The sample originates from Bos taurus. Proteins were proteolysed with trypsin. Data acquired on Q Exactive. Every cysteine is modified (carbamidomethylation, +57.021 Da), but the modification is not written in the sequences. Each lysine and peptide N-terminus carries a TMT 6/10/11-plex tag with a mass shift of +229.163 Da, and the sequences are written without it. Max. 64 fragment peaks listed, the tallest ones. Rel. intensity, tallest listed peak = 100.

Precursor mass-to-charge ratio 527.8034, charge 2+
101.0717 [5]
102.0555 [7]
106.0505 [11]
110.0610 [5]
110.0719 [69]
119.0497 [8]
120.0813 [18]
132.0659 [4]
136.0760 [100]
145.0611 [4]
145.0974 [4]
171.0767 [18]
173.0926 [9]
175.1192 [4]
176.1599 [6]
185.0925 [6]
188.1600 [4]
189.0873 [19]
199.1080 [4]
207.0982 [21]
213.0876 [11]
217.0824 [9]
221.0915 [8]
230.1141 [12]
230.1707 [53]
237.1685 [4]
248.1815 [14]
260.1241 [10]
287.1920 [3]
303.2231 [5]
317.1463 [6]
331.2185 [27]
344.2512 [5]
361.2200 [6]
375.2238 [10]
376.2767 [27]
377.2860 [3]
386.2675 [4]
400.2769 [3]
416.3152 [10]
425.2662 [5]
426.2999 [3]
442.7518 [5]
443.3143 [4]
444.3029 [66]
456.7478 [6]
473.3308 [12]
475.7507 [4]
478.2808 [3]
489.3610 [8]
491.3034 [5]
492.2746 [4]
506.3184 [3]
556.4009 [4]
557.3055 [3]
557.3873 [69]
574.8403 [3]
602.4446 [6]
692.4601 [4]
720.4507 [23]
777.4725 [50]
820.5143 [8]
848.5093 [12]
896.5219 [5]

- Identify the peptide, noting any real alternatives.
  TLIYGATS [almost certain, 99%]

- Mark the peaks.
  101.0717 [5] unassigned
102.0555 [7] unassigned
106.0505 [11] y1
110.0610 [5] unassigned
110.0719 [69] unassigned
119.0497 [8] unassigned
120.0813 [18] unassigned
132.0659 [4] unassigned
136.0760 [100] imm Y
145.0611 [4] unassigned
145.0974 [4] internal AT-CO
171.0767 [18] unassigned
173.0926 [9] internal AT
175.1192 [4] unassigned
176.1599 [6] unassigned
185.0925 [6] unassigned
188.1600 [4] unassigned
189.0873 [19] y2-H2O
199.1080 [4] unassigned
207.0982 [21] y2
213.0876 [11] unassigned
217.0824 [9] unassigned
221.0915 [8] internal YG
230.1141 [12] internal GAT
230.1707 [53] cleaved tag
237.1685 [4] unassigned
248.1815 [14] unassigned
260.1241 [10] y3-H2O
287.1920 [3] unassigned
303.2231 [5] a1
317.1463 [6] y4-H2O
331.2185 [27] b1
344.2512 [5] unassigned
361.2200 [6] unassigned
375.2238 [10] unassigned
376.2767 [27] unassigned
377.2860 [3] unassigned
386.2675 [4] unassigned
400.2769 [3] unassigned
416.3152 [10] unassigned
425.2662 [5] unassigned
426.2999 [3] unassigned
442.7518 [5] unassigned
443.3143 [4] unassigned
444.3029 [66] b2
456.7478 [6] unassigned
473.3308 [12] unassigned
475.7507 [4] unassigned
478.2808 [3] unassigned
489.3610 [8] unassigned
491.3034 [5] unassigned
492.2746 [4] unassigned
506.3184 [3] unassigned
556.4009 [4] unassigned
557.3055 [3] unassigned
557.3873 [69] b3
574.8403 [3] unassigned
602.4446 [6] unassigned
692.4601 [4] a4
720.4507 [23] b4
777.4725 [50] b5
820.5143 [8] a6
848.5093 [12] b6
896.5219 [5] unassigned

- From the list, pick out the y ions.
  y1 and y2.

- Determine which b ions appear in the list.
  b1, b2, b3, b4, b5 and b6.